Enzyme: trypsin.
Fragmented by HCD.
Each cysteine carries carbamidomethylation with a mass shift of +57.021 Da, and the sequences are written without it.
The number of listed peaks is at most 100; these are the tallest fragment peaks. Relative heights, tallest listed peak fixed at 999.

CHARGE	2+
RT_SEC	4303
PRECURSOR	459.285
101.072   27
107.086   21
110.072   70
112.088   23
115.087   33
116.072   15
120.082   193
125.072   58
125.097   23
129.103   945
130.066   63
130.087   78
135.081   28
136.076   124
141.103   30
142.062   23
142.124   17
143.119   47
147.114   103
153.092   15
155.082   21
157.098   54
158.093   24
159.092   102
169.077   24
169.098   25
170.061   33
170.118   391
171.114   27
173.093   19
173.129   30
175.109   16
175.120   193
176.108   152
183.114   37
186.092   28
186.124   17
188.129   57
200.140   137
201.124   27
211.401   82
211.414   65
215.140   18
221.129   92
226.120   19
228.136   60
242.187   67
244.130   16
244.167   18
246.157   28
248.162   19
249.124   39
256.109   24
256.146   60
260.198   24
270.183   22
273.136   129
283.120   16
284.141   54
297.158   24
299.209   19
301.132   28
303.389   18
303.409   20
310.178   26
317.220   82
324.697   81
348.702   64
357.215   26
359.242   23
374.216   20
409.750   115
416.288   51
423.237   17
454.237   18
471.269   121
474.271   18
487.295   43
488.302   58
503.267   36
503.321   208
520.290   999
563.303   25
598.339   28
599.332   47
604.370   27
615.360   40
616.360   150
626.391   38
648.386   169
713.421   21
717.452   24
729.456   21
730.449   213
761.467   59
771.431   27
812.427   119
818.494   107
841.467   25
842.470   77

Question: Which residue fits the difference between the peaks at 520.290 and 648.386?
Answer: The gap is 128.096, which matches lysine (K), residue mass 128.095.

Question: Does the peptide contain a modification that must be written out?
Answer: None to report.

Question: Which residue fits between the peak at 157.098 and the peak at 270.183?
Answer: gap=113.085; residue=leucine or isoleucine (L/I); residue mass=113.084

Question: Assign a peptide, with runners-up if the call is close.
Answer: VGLKPFTR
Probability correct: 0.99
Other contenders: none in contention

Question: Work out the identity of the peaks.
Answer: immonium R-NH3 (112.088), immonium F (120.082), a2 (129.103), int(GL-CO) (143.119), b2 (157.098), y1-NH3 (158.093), int(GL) (171.114), y1 (175.120), int(FT-CO) (221.129), a3 (242.187), int(FT) (249.124), b3 (270.183), int(GLK) (299.209), y5(2+) (324.697), y7(2+) (409.750), y3 (423.237), int(KPFT) (474.271), y4-NH3 (503.267), y4 (520.290), y5 (648.386), y6 (761.467), y7 (818.494)

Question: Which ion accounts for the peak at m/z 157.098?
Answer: The peak at m/z 157.098 is assigned to b2, which represents the first 2 residues (VG), charge 1+.

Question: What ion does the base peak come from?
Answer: Peak at m/z 520.290, assigned y4: the last 4 residues (PFTR), charge 1+.

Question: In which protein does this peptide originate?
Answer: GEO09659p1 (Dmel\CG13220, Q6NP72), residues 16 to 23.